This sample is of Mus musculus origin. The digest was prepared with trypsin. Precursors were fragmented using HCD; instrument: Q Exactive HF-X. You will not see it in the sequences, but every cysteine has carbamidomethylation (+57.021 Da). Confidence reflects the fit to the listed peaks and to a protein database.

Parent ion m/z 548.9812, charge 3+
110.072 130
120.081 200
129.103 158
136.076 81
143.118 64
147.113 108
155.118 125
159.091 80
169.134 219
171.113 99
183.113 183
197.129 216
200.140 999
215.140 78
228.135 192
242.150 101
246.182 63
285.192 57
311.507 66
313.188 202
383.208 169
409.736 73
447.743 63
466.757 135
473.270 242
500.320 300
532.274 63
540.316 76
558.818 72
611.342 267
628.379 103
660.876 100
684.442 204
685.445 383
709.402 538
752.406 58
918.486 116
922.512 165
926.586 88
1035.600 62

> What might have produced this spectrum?
NLPVWIGLHDPQKK, 99%

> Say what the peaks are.
110.072 imm(H)
129.103 y1-H2O
143.118 internal IG-CO
147.113 y1
159.091 imm(W)
169.134 internal PV-CO
171.113 internal IG
197.129 internal PV
200.140 a2
228.135 b2
242.150 y4-NH3++
383.208 internal PVW
473.270 y12+++
500.320 y4
611.342 y10++
660.876 y11++
709.402 y12++
752.406 y6
922.512 y8
1035.600 y9